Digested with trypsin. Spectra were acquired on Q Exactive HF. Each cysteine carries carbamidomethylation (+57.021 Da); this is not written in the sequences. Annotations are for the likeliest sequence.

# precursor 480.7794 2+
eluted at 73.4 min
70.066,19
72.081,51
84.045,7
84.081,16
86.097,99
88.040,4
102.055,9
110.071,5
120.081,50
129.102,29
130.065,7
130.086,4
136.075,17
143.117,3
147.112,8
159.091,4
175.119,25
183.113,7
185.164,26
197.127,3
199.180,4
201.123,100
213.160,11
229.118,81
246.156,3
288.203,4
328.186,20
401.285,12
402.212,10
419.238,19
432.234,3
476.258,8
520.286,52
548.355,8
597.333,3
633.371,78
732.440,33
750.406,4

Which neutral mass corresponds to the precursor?
That works out to 959.544 Da: (m/z − 1.00728) × 2.

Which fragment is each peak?
175.119 y1
419.238 y3
520.286 y4
633.371 y5
732.440 y6
229.118 b2
328.186 b3
402.212 y3-NH3
88.040 a1
201.123 a2
185.164 int. LV-CO
213.160 int. LV
70.066 imm(P)
72.081 imm(V)
86.097 imm(L/I)
120.081 imm(F)

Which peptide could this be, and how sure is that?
{"DLVITPFR": "99%"}

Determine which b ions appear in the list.
b2 and b3.